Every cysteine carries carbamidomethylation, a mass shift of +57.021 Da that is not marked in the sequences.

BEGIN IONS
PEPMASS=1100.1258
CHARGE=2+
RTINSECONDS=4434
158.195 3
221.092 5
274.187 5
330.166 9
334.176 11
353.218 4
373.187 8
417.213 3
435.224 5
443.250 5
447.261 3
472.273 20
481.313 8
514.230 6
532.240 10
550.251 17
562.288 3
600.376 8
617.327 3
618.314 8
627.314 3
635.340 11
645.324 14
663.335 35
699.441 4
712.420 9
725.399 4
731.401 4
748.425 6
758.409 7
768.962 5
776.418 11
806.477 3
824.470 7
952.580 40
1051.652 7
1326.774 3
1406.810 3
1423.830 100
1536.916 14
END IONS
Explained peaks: 472.273 -> y4; 600.376 -> y5 +K; 699.441 -> y6 +V; 952.580 -> y9 +PGV; 1051.652 -> y10 +V; 1326.774 -> y12 +FQ; 1423.830 -> y13 +P; 712.420 -> y13^2; 1536.916 -> y14 +I; 768.962 -> y14^2; 221.092 -> b2 +GY; 334.176 -> b3 +L; 435.224 -> b4 +T; 550.251 -> b5 +D; 663.335 -> b6 +I; 776.418 -> b7 +I; 1406.810 -> y13-NH3; 417.213 -> b4-H2O; 532.240 -> b5-H2O; 645.324 -> b6-H2O; 758.409 -> b7-H2O; 635.340 -> a6; 748.425 -> a7; 330.166 -> internal LTD; 353.218 -> internal VPGV; 373.187 -> internal PFQ; 443.250 -> internal LTDI; 481.313 -> internal PGVVK
Leading candidate: GYLTDIIPFQVPGVVKPVEK
Estimated confidence: 99%
PTMs: none
Formula: C105H167N23O28
Calculated mass: 2198.2351 Da
Error: +0.9 ppm
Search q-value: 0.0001
Species: Psylliodes chrysocephalus
Order not shown by the fragments: G1-Y2, F9-Q10, P12-V14, P17-K20

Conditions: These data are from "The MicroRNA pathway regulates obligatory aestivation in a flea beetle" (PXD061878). In terms of species, the sample is from Psylliodes chrysocephalus. Recorded for this sample: material: whole body, adult females (pool of 4). The peptides result from digestion with trypsin. Fragmentation: HCD; instrument: Q Exactive.